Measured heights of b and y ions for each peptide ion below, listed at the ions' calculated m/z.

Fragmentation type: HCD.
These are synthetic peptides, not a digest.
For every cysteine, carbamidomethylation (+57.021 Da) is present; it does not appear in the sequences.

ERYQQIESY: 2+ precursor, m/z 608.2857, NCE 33
182.081  100.0 <y1>, 269.113  74.3 <y2>, 286.151  7.2 <b2>, 289.140  2.9 <b4 2+>, 353.169  15.0 <b5 2+>, 398.156  2.5 <y3>,
409.711  1.8 <b6 2+>, 449.214  4.5 <b3>, 517.749  2.6 <b8 2+>, 577.273  29.0 <b4>, 639.298  1.4 <y5>, 705.331  95.3 <b5>,
818.416  52.0 <b6>, 930.420  4.0 <y7>, 947.458  83.8 <b7>, 1034.490  18.6 <b8>

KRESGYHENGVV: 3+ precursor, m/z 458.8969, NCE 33
118.086  35.6 <y1>, 217.155  1.7 <y2>, 429.714  11.0 <b7 2+>, 494.236  9.5 <b8 2+>, 551.257  13.1 <b9 2+>, 579.768  100.0 <b10 2+>,
629.302  20.8 <b11 2+>, 721.363  2.3 <b6>, 858.422  2.7 <b7>, 987.464  1.2 <b8>

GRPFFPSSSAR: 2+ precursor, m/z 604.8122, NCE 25
175.119  0.5 <y1>, 214.130  1.9 <b2>, 246.156  0.1 <y2>, 376.190  0.1 <y7 2+>, 438.722  0.1 <b8 2+>, 458.251  0.1 <b4>,
498.251  0.7 <y9 2+>, 507.252  0.5 <y5>, 517.756  0.1 <b10 2+>, 576.301  0.1 <y10 2+>, 604.305  18.1 <y6>, 605.319  100.0 <b5>,
751.373  0.1 <y7>, 789.404  0.1 <b7>, 876.436  0.1 <b8>, 898.442  0.1 <y8>, 963.468  0.1 <b9>, 995.495  2.2 <y9>,
1034.505  0.3 <b10>

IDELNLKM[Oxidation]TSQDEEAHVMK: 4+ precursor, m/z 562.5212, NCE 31
147.113  58.2 <y1>, 229.118  100.0 <b2>, 278.153  23.0 <y2>, 293.163  5.8 <y5 2+>, 358.161  58.8 <b3>, 377.222  8.2 <y3>,
471.245  6.2 <b4>, 514.281  11.3 <y4>, 543.748  7.9 <y9 2+>, 592.947  28.8 <y15 3+>, 630.641  49.5 <y16 3+>, 673.656  10.7 <y17 3+>,
700.991  21.8 <b18 3+>, 711.305  20.9 <y12 2+>, 711.998  59.5 <y18 3+>, 714.360  34.7 <y6>, 775.353  47.4 <y13 2+>, 831.880  30.8 <b14 2+>,
831.895  30.8 <y14 2+>, 843.403  28.9 <y7>, 888.916  51.1 <y15 2+>, 945.458  33.2 <y16 2+>, 958.430  40.8 <y8>, 1086.488  10.7 <y9>

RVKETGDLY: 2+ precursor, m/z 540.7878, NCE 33
182.081  29.9 <y1>, 256.177  6.4 <b2>, 295.165  14.6 <y2>, 307.685  2.3 <b5 2+>, 336.195  5.6 <b6 2+>, 384.272  9.5 <b3>,
393.709  89.2 <b7 2+>, 450.251  36.5 <b8 2+>, 513.314  14.1 <b4>, 614.362  5.9 <b5>, 671.383  15.2 <b6>, 786.410  100.0 <b7>,
899.495  23.1 <b8>

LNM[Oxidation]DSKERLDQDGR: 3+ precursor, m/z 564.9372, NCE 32
175.119  5.7 <y1>, 228.134  34.8 <b2>, 232.140  100.0 <y2>, 347.167  3.8 <y3>, 375.170  5.2 <b3>, 430.223  9.9 <y7 2+>,
475.226  28.0 <y4>, 490.197  5.3 <b4>, 494.744  22.1 <y8 2+>, 495.737  3.7 <b8 2+>, 558.791  15.2 <y9 2+>, 590.253  6.2 <y5>,
602.307  77.0 <y10 2+>, 609.793  8.9 <b10 2+>, 659.821  97.8 <y11 2+>, 703.337  6.3 <y6>, 731.336  23.4 <b12 2+>, 733.339  97.4 <y12 2+>,
790.360  77.7 <y13 2+>

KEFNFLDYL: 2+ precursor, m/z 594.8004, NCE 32
132.102  34.2 <y1>, 258.145  3.2 <b2>, 295.165  35.1 <y2>, 405.213  10.3 <b3>, 410.192  3.1 <y3>, 519.256  8.9 <b4>,
666.325  34.2 <b5>, 779.409  16.1 <b6>, 894.436  100.0 <b7>, 1057.499  12.6 <b8>

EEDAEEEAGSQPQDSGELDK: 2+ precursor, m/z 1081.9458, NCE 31
147.113  6.2 <y1>, 259.092  16.1 <b2>, 262.140  9.0 <y2>, 374.119  5.6 <b3>, 375.224  6.5 <y3>, 445.157  16.4 <b4>,
561.288  7.8 <y5>, 574.199  13.6 <b5>, 648.320  19.3 <y6>, 703.242  8.0 <b6>, 763.347  11.0 <y7>, 832.284  6.7 <b7>,
903.321  7.2 <b8>, 988.458  100.0 <y9>, 1047.375  6.5 <b10>, 1203.549  10.8 <y11>, 1260.570  39.7 <y12>, 1331.607  28.3 <y13>,
1589.693  9.9 <y15>

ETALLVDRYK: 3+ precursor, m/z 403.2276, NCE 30
147.113  8.3 <y1>, 231.098  1.8 <b2>, 233.642  3.0 <y3 2+>, 291.156  4.8 <y4 2+>, 302.135  0.5 <b3>, 310.176  2.9 <y2>,
340.690  36.0 <y5 2+>, 397.232  76.4 <y6 2+>, 453.774  30.1 <y7 2+>, 466.277  17.9 <y3>, 489.293  18.6 <y8 2+>, 539.816  2.1 <y9 2+>,
581.304  74.9 <y4>, 680.373  100.0 <y5>, 793.457  51.9 <y6>, 906.541  4.1 <y7>

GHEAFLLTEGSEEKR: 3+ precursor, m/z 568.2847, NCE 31
175.119  21.5 <y1>, 195.088  41.7 <b2>, 303.214  12.2 <y2>, 324.130  14.3 <b3>, 353.180  8.7 <y6 2+>, 395.167  11.4 <b4>,
417.701  10.2 <y7 2+>, 435.229  8.7 <b8 2+>, 468.225  29.1 <y8 2+>, 542.236  33.2 <b5>, 561.299  17.1 <y4>, 648.331  19.6 <y5>,
655.320  75.9 <b6>, 690.362  11.3 <y12 2+>, 705.353  100.0 <y6>, 754.883  17.0 <y13 2+>, 768.404  35.0 <b7>, 834.395  45.7 <y7>,
935.443  62.1 <y8>, 1048.527  20.2 <y9>

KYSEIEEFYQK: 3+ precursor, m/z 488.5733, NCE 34
147.113  28.5 <y1>, 219.621  0.9 <y3 2+>, 254.624  0.7 <b4 2+>, 275.171  43.7 <y2>, 292.166  17.8 <b2>, 293.155  7.3 <y4 2+>,
375.687  0.6 <b6 2+>, 379.198  11.0 <b3>, 438.235  80.9 <y3>, 508.240  100.0 <b4>, 585.303  74.3 <y4>, 621.324  59.9 <b5>,
714.346  60.4 <y5>, 750.367  18.6 <b6>, 843.388  30.4 <y6>, 879.409  12.6 <b7>, 956.472  1.2 <y7>, 1026.478  2.2 <b8>

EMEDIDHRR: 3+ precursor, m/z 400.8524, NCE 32
175.119  48.0 <y1>, 234.643  100.0 <y3 2+>, 292.157  9.5 <y4 2+>, 348.699  31.6 <y5 2+>, 406.212  22.8 <y6 2+>, 470.733  28.8 <y7 2+>,
536.254  5.9 <y8 2+>

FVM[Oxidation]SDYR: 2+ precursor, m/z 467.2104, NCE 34
175.119  41.1 <y1>, 247.144  22.6 <b2>, 338.182  100.0 <y2>, 344.142  5.0 <y5 2+>, 393.676  7.9 <y6 2+>, 394.180  5.7 <b3>,
453.209  5.3 <y3>, 540.241  34.8 <y4>, 596.238  12.9 <b5>, 687.277  68.0 <y5>, 786.345  10.7 <y6>